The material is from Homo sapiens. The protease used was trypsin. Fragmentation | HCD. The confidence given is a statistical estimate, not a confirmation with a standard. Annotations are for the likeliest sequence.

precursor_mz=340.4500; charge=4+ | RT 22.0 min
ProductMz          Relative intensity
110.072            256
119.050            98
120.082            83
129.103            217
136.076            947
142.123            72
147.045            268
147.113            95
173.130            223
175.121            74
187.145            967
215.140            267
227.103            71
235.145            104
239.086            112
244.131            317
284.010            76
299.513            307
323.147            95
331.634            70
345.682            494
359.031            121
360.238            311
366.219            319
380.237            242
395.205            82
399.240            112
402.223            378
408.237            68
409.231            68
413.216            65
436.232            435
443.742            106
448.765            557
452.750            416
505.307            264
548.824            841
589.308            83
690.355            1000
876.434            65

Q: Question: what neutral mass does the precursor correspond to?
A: 1357.771 Da, obtained as 4 × (m/z − 1.00728).

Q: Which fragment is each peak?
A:
110.07  H immonium
136.08  Y immonium
175.12  y1
235.15  a2
299.51  y7^3
366.22  y9^3
380.24  y6^2
399.24  y10^3
448.77  y7^2
505.31  y8^2
548.82  y9^2

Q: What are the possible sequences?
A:
  YVSLHVRKSNR [0.90]
  VNKITITNDKGR [0.05]

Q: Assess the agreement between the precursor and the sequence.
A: m/z (calc) = 340.4467; error = +9.6 ppm.

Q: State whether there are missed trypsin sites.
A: 2, on the C-terminal side of R7 and K8.

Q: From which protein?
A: N-alpha-acetyltransferase 10 (NAA10, P41227), residues 106 to 116 (other genes whose proteins hold it: 1).